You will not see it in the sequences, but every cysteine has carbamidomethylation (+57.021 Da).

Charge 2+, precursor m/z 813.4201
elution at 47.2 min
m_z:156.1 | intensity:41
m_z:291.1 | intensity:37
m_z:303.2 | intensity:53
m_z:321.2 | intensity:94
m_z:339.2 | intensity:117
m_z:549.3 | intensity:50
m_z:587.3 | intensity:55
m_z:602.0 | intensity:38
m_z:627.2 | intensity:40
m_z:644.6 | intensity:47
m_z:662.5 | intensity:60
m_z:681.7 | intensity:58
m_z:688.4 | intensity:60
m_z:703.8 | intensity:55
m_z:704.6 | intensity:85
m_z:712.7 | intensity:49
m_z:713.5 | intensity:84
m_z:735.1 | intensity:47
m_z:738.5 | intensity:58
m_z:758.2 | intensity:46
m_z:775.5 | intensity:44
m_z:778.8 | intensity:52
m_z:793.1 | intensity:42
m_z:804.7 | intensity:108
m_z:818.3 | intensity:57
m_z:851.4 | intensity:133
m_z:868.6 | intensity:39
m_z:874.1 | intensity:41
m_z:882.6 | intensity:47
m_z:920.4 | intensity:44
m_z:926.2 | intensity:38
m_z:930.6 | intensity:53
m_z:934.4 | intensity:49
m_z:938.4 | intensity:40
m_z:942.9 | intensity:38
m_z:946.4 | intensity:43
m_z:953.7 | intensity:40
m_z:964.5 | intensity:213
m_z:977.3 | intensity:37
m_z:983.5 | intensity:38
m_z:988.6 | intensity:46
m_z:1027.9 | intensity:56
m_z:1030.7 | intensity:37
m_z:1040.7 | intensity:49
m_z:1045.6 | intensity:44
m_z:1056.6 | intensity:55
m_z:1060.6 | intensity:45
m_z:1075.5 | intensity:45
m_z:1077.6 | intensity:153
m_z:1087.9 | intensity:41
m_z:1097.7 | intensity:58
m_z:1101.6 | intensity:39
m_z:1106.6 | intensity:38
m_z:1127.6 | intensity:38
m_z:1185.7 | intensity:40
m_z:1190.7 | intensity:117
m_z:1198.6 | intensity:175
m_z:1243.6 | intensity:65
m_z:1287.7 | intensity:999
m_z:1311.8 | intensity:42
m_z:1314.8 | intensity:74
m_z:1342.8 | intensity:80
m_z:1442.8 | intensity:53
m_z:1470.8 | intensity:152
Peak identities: 587.3 y5 | 688.4 y6 | 851.4 y7 | 964.5 y8 | 1077.6 y9 | 1190.7 y10 | 1287.7 y11 | 339.2 b3 | 549.3 b5 | 662.5 b6 | 775.5 b7 | 1060.6 y9-NH3 | 321.2 b3-H2O | 804.7 prec-H2O²⁺
Assignment: NSHPLIIYTPEREG
Confidence: almost certain
Calculated monoisotopic mass: 1624.8209 Da
Share of listed intensity explained: 46%
Bond coverage: 7 of 13
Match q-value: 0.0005
From protein: Tripartite motif-containing protein 72 (TRIM72, A0A6J0UQD9)
Neutral mass: 1624.826 Da
Order not fixed by the main ion series: N1-H3, P10-G14

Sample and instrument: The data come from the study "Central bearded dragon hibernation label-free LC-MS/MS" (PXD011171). organism=Pogona vitticeps. The peptides result from digestion with trypsin. These spectra were measured on Orbitrap Fusion Lumos. The fragment scans are low resolution (about ±0.5 m/z).